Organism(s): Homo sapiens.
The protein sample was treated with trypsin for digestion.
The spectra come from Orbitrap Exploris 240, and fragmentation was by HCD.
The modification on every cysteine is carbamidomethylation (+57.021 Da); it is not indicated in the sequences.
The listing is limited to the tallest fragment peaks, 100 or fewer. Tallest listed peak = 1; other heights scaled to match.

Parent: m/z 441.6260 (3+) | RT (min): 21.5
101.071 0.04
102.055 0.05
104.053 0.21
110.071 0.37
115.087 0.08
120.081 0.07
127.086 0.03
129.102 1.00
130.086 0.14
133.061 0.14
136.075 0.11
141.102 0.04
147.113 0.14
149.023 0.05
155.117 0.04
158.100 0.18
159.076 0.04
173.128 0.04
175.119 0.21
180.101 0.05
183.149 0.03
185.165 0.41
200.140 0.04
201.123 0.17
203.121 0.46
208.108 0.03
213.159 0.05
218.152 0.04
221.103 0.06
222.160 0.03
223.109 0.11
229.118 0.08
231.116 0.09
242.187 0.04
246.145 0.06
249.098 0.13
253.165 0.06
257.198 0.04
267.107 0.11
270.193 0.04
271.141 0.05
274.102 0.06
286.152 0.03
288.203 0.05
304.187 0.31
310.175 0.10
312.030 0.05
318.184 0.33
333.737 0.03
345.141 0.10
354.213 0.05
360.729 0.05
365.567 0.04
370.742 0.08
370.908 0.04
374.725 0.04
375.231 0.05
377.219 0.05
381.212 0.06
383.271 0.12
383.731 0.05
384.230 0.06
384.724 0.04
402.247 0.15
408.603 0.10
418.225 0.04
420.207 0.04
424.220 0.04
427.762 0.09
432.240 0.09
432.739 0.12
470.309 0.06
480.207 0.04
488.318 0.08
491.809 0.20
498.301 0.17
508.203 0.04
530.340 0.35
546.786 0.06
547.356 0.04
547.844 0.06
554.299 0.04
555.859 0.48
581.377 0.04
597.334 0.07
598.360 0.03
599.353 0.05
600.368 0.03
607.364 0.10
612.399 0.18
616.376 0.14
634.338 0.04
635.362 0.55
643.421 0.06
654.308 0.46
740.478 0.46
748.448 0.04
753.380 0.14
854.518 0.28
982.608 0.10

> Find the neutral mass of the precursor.
Evaluating 3 × (m/z − 1.00728) gives 1321.856 Da.

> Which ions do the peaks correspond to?
y1 +R (175.119) | y2 +L (288.203) | y3 +N (402.247) | y4 +K (530.340) | y5 +L (643.421) | y6 +P (740.478) | y6^2 (370.742) | y7 +N (854.518) | y7^2 (427.762) | y8 +K (982.608) | y8^2 (491.809) | y9^2 +K (555.859) | y9^3 (370.908) | y10^2 +L (612.399) | y10^3 (408.603) | b2 +VL (213.159) | y2-18 (270.193) | a2 (185.165)

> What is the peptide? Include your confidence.
1. VLKKNPLKNLR | 0.99